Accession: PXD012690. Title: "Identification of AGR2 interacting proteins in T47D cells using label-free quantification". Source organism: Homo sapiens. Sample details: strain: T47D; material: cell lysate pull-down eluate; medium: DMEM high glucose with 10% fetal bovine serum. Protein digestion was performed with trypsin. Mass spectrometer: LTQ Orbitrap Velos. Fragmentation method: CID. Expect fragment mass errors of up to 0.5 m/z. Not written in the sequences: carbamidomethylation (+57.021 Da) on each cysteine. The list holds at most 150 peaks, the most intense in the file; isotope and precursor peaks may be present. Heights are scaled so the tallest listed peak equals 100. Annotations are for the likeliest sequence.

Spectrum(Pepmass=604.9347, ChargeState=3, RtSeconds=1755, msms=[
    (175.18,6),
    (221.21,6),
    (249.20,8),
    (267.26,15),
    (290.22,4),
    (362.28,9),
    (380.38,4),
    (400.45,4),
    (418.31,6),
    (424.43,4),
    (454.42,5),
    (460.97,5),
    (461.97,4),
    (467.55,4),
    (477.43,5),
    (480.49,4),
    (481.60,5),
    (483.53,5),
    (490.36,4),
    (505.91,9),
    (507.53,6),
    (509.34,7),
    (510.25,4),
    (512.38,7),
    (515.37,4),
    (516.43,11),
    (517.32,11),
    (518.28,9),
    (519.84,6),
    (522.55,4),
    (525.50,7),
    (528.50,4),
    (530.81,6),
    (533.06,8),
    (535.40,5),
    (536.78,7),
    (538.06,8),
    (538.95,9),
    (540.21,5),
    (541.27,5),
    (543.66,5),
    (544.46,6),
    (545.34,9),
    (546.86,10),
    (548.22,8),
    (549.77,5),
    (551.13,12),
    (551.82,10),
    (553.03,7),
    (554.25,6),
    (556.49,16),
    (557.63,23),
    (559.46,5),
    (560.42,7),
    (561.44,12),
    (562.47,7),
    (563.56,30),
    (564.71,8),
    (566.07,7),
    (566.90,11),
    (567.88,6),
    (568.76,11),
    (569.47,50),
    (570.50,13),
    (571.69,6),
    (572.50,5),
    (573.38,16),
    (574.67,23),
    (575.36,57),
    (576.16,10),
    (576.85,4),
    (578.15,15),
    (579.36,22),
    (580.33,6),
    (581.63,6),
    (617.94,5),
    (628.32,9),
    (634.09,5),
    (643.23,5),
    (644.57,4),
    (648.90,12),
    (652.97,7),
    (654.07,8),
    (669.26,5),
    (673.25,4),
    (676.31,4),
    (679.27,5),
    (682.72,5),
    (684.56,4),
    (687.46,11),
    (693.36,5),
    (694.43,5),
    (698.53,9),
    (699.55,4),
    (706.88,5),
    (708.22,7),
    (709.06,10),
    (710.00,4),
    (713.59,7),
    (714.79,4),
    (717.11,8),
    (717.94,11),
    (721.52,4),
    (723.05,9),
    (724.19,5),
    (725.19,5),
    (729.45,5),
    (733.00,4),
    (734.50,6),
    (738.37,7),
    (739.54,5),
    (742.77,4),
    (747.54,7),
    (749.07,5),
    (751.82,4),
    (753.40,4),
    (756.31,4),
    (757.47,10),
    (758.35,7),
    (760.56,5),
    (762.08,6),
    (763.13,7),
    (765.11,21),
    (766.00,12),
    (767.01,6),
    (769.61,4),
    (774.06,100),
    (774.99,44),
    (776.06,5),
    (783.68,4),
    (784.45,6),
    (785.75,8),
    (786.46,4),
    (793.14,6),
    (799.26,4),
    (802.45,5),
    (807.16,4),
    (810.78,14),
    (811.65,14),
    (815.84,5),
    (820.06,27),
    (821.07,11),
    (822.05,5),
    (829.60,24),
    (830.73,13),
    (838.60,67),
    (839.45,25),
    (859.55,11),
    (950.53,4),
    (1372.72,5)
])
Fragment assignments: 175.18 y(1); 517.32 y(4); 717.11 y(11)(2+); 774.06 y(12)(2+); 516.43 y(12)(3+); 838.60 y(13)(2+); 267.26 b(2); 579.36 b(5); 693.36 b(6); 573.38 b(9)(2+); 648.90 b(10)(2+); 698.53 b(11)(2+); 820.06 b(13)(2+); 551.82 y(8)-H2O(2+); 829.60 y(13)-H2O(2+); 362.28 b(3)-H2O; 580.33 b(5) M+1
Ranked matches:
1. HELQANCYEEVKDR with a sodium ion in place of a proton (+21.982 Da) (unlocalised) (0.90)
From protein: Cofilin-1 (CFL1, P23528) | Location: 133-146 | Taxon: Homo sapiens